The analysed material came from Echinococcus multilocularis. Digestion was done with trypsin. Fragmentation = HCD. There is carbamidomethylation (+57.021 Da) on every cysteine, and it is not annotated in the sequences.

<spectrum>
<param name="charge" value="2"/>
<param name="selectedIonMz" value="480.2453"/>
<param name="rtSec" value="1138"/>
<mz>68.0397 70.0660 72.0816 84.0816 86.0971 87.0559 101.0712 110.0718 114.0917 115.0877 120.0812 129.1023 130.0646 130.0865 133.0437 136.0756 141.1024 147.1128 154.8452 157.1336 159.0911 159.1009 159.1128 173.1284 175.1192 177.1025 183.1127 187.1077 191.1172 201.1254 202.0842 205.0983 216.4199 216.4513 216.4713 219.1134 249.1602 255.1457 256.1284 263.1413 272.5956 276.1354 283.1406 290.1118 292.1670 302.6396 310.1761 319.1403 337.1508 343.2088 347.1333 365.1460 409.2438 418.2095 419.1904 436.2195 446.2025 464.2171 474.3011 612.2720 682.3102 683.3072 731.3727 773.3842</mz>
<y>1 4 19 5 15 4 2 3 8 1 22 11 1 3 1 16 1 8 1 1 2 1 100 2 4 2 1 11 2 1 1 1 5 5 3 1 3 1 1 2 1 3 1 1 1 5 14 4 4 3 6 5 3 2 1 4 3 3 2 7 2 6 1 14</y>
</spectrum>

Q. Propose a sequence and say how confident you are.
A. SVGGSYVYK
Probability correct: 0.98

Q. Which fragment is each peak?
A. 147.1128 y1 | 310.1761 y2 | 409.2438 y3 | 773.3842 y7 | 187.1077 b2 | 129.1023 y1-H2O | 130.0865 y1-NH3 | 292.1670 y2-H2O | 283.1406 b4-H2O | 159.1128 a2 | 202.0842 internal-GGS | 263.1413 internal-YV | 365.1460 internal-GGSY | 72.0816 Imm-V | 84.0816 Imm-K-NH3 | 136.0756 Imm-Y

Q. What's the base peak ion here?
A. m/z 159.1128: a2, the first 2 residues (SV), charge 1+, minus CO.

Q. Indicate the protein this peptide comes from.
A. Rab GDP dissociation inhibitor (EmuJ_000767200, A0A068YD19), residues 104 to 112.

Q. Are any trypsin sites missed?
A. The peptide contains none.

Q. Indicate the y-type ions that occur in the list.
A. y1, y2, y3 and y7.